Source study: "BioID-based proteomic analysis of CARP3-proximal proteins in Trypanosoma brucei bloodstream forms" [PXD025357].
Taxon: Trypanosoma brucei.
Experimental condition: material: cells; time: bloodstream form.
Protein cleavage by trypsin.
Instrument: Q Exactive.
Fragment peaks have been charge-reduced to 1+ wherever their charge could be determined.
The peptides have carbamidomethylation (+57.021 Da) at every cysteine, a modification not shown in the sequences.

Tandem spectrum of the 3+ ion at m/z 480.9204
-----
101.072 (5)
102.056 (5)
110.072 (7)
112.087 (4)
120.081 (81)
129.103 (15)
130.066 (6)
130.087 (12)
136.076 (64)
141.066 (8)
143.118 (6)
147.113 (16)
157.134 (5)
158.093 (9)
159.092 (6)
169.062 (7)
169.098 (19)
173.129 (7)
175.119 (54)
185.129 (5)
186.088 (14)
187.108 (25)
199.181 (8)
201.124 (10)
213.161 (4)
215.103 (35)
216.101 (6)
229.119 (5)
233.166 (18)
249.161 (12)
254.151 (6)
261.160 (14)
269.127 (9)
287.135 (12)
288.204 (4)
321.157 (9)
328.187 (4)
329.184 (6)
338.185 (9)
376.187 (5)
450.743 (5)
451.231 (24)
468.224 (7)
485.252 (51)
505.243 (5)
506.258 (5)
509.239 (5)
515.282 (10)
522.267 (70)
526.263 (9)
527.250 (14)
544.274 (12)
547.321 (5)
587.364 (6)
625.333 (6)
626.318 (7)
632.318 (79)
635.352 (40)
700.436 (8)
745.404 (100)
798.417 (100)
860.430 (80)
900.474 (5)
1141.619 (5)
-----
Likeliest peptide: SGIANTVYIAFER
Conf.: 0.99
Other contenders: none in contention
Elemental formula: C65H101N17O20
Theoretical neutral mass: 1439.7409 Da
Mass error: -1.0 ppm
Intensity explained: 47%
Protein: Sodium stibogluconate resistance protein (Tb07.27E10.660, Q57ZF5)
Taxon: Trypanosoma brucei
Peptide ends: one end was not made by the enzyme
Peak annotations:
-----
101.072 (5) "unassigned"
102.056 (5) "immonium E"
110.072 (7) "unassigned"
112.087 (4) "immonium R-NH3"
120.081 (81) "immonium F"
129.103 (15) "unassigned"
130.066 (6) "unassigned"
130.087 (12) "unassigned"
136.076 (64) "immonium Y"
141.066 (8) "unassigned"
143.118 (6) "unassigned"
147.113 (16) "unassigned"
157.134 (5) "int. IA-CO"
158.093 (9) "y1-NH3"
159.092 (6) "unassigned"
169.062 (7) "unassigned"
169.098 (19) "unassigned"
173.129 (7) "int. TV-CO"
175.119 (54) "y1"
185.129 (5) "int. IA"
186.088 (14) "int. AN"
187.108 (25) "unassigned"
199.181 (8) "unassigned"
201.124 (10) "int. TV"
213.161 (4) "unassigned"
215.103 (35) "unassigned"
216.101 (6) "int. NT"
229.119 (5) "unassigned"
233.166 (18) "unassigned"
249.161 (12) "unassigned"
254.151 (6) "unassigned"
261.160 (14) "unassigned"
269.127 (9) "unassigned"
287.135 (12) "y2-NH3"
288.204 (4) "unassigned"
321.157 (9) "unassigned"
328.187 (4) "unassigned"
329.184 (6) "b4"
338.185 (9) "unassigned"
376.187 (5) "unassigned"
450.743 (5) "unassigned"
451.231 (24) "y3"
468.224 (7) "unassigned"
485.252 (51) "unassigned"
505.243 (5) "y4-NH3"
506.258 (5) "unassigned"
509.239 (5) "unassigned"
515.282 (10) "unassigned"
522.267 (70) "y4"
526.263 (9) "b6-H2O"
527.250 (14) "b6-NH3"
544.274 (12) "b6"
547.321 (5) "unassigned"
587.364 (6) "unassigned"
625.333 (6) "b7-H2O"
626.318 (7) "b7-NH3"
632.318 (79) "unassigned"
635.352 (40) "y5"
700.436 (8) "unassigned"
745.404 (100) "unassigned"
798.417 (100) "y6"
860.430 (80) "unassigned"
900.474 (5) "unassigned"
1141.619 (5) "unassigned"
-----